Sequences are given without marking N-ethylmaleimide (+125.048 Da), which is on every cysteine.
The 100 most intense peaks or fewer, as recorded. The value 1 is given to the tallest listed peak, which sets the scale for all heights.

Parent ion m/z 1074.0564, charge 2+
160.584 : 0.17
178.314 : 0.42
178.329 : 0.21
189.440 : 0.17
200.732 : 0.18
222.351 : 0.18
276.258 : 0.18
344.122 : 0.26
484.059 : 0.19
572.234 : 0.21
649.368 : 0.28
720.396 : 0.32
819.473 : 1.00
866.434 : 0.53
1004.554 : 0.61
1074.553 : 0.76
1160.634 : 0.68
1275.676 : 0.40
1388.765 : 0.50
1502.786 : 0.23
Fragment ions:
- b6, 649.368
- b7 +A, 720.396
- b8 +V, 819.473
- b10 +GQ, 1004.554
- b12 +GV, 1160.634
- b13 +D, 1275.676
- b14 +L, 1388.765
- b15 +N, 1502.786
- b17²⁺ +ND, 866.434
- NND internal, 344.122
Leading candidate: LAIVHDAVGQGVDLNNDLAAAA
Conf.: fairly high, 90%
Molecular formula: C92H151N27O32
Precursor error: -1.7 ppm
Matched intensity: 64%
Bond coverage: 9 of 21

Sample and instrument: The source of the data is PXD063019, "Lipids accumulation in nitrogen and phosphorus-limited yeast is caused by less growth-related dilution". Species listed for the study: Yarrowia lipolytica and Rhodotorula toruloides. The sample: strain: IFO0880; material: cells; method: label-free data-dependent acquisition, Orbitrap Fusion Lumos. Peptides were generated by digestion with trypsin. Frag. method: HCD.